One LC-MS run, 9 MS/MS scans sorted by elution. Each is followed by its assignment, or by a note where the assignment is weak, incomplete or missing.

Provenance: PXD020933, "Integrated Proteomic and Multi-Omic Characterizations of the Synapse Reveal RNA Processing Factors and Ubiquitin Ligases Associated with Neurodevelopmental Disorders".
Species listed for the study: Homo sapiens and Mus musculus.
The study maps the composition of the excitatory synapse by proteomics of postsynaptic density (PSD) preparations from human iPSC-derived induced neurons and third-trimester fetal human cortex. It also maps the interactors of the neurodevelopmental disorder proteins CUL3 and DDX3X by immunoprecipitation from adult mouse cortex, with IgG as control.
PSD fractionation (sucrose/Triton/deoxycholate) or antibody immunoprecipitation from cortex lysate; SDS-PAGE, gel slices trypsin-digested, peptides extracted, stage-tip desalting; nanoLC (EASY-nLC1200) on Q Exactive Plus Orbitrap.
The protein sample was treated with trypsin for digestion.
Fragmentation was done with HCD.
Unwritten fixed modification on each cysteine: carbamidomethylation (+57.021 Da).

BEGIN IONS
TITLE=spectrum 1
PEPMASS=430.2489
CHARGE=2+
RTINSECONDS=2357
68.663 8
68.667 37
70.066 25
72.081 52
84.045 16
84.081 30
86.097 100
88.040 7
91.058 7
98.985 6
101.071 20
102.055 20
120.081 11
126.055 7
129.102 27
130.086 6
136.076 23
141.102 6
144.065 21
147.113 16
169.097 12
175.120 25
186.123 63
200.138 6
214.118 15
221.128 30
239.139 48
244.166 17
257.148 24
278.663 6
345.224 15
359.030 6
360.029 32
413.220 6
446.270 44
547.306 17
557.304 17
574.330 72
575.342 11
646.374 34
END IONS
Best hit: NVVSEALK (high)
Fragment ions: y1 147.11, y5 547.31, y6 646.37, b2 214.12, y1-H2O 129.10, y1-NH3 130.09, a2 186.12, imm. V 72.08, imm. E-H2O 84.05, imm. K-NH3 84.08, imm. L/I 86.10, imm. E 102.06

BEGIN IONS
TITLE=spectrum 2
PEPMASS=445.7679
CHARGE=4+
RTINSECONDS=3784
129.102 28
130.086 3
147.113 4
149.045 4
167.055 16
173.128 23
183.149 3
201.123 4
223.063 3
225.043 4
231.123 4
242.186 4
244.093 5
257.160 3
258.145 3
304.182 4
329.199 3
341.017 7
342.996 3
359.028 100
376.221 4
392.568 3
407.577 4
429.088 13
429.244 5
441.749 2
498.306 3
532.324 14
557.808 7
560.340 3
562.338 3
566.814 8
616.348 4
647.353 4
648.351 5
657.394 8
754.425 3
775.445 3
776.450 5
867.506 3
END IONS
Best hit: LKHLDFLKQPLATQK (very high)
Fragment ions: y1 147.11, y3 376.22, y5 560.34, y6 657.39, y6^2 329.20, b2 242.19, b5^2 304.18, b6 754.43, b7 867.51, b8^2 498.31, b9^2 562.34, b10^3 407.58, y1-H2O 129.10, y1-NH3 130.09, y2-H2O 257.16, y2-NH3 258.15, y4-H2O 429.24

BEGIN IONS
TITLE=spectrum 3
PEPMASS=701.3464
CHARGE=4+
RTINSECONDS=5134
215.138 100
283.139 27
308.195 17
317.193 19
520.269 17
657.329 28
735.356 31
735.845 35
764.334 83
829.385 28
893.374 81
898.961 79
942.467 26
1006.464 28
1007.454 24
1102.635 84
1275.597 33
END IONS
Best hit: TILSDDWKDAKTDPPIIEGNM[+15.9949]EAAR (high)
Fragment ions: y3 317.19, y7 764.33, y8 893.37, y9 1006.46, y12^2 657.33, b2 215.14, b16^2 898.96, b22^3 829.39, b8-NH3 942.47, internal PPI 308.20

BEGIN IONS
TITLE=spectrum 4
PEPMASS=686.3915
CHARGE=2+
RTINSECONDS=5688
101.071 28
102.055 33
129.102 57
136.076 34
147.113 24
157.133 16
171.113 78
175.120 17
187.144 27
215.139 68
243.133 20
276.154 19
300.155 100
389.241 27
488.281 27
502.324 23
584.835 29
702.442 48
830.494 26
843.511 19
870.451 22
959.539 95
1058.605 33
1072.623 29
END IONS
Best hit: IGELEQSLLLEK (very high)
Fragment ions: y1 147.11, y2 276.15, y3 389.24, y4 502.32, y6 702.44, y7 830.49, y8 959.54, y9 1072.62, b2 171.11, b3 300.16, b8 870.45, y1-H2O 129.10, internal EL-CO 215.14, internal EL 243.13, imm. Q 101.07, imm. E 102.06

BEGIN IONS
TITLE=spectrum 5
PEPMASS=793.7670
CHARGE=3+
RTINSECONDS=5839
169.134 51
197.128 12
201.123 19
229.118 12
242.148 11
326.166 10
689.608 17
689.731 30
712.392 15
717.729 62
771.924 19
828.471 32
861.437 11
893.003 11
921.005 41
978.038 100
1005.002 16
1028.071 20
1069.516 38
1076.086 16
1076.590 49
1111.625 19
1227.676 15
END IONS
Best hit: IDPVNGQITTIAVLDRESPNVK (high)
Fragment ions: y11 1227.68, y14^2 771.92, y15^2 828.47, y17^2 921.01, y18^2 978.04, y20^2 1076.09, y20^3 717.73, b2 229.12, b3 326.17, y13-H2O^2 712.39, a2 201.12, internal PV-CO 169.13, internal PV 197.13, internal QI 242.15

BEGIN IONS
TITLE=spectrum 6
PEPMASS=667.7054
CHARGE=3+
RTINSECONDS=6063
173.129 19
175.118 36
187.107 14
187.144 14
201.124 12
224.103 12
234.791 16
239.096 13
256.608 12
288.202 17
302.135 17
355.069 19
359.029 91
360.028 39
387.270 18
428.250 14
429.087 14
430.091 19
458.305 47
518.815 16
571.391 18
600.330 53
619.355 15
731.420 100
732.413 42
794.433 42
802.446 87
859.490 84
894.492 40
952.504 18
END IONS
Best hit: KFNEIVAPGSVQCLAVLR (high)
Fragment ions: y1 175.12, y2 288.20, y3 387.27, y4 458.31, y5 571.39, y11^2 600.33, b7 802.45, internal SV 187.11

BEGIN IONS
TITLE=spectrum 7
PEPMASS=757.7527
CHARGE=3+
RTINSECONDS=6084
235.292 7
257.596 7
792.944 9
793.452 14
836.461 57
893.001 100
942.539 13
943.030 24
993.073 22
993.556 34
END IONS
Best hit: AGSATVLSGSIAGLEGGSQLALRR (low)
Fragment ions: y16^2 792.94, y17^2 836.46, y18^2 893.00, y19^2 942.54, y20^2 993.07, y16^2 isotope 793.45

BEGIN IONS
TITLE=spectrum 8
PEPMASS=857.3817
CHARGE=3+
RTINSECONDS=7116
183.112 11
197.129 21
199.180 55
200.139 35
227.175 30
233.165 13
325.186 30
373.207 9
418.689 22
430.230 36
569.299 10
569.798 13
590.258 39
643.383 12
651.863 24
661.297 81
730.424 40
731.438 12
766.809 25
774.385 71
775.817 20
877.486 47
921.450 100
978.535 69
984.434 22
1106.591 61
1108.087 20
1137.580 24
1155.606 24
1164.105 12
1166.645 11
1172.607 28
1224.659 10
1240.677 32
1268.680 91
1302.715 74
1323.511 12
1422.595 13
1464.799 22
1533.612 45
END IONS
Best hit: QVTCLHDFFGDDDVFIACGPEK (high)
Fragment ions: y3 373.21, y4 430.23, y5 590.26, y6 661.30, y7 774.39, y8 921.45, y13 1422.60, b13^2 775.82, b7-H2O^2 418.69, b8-NH3 984.43, b13-NH3 1533.61, b13-H2O^2 766.81, a2 200.14

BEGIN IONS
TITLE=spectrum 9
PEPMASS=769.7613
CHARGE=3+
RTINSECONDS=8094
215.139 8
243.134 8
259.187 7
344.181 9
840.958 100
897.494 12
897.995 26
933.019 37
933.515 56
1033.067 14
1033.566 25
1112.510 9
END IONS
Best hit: LETVALPLQGLEDLAADRINR (high)
Fragment ions: y15^2 840.96, y16^2 897.49, y17^2 933.02, y19^2 1033.07, b2 243.13, b3 344.18, a2 215.14, y16^2 isotope 898.00, y17^2 isotope 933.52, y19^2 isotope 1033.57